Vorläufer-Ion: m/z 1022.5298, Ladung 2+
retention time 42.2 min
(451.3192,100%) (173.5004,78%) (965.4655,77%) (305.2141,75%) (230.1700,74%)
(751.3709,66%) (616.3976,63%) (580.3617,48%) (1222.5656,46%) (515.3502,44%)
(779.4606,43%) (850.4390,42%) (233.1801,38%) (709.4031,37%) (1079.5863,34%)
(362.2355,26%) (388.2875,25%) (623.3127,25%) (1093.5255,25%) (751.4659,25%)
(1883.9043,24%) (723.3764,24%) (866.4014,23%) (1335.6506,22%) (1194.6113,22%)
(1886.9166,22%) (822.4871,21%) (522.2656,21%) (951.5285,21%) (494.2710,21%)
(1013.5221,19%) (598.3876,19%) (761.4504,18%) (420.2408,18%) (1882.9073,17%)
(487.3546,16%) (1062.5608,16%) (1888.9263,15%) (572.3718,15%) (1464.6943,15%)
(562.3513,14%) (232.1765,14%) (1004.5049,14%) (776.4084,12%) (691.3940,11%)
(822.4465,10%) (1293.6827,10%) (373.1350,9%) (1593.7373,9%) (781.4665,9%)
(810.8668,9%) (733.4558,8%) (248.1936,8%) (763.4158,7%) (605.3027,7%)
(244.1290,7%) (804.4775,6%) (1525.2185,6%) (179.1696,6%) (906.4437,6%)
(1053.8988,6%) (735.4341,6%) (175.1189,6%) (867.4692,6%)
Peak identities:
305.2141	whole tag
362.2355	b1
373.1350	int(DQE)
451.3192	y1
494.2710	a2
522.2656	b2
562.3513	y2-H2O
580.3617	y2
605.3027	b3-H2O
623.3127	b3
691.3940	y3-H2O
709.4031	y3
723.3764	a4
751.3709	b4
804.4775	y4-H2O
822.4465	a5
822.4871	y4
850.4390	b5
951.5285	y5
965.4655	b6
1013.5221	prec-H2O²⁺
1062.5608	y6-NH3
1079.5863	y6
1093.5255	b7
1194.6113	y7
1222.5656	b8
1293.6827	y8
1335.6506	b9
1464.6943	b10
1593.7373	b11
Top hit: [TMTpro]-GC[Carbamidomethyl]TQVDQEIEEK[TMTpro] (0.99)
Elemental formula: C73[13C]14H144N18[15N]4O31S
Mass error: +0.5 ppm
Matched intensity: 55%
Precursor neutral mass: 2043.045 Da

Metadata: Sample organism: Rattus norvegicus. Recorded for this sample: material: whole brain. The protease used was trypsin. Measured on Orbitrap Fusion (HCD).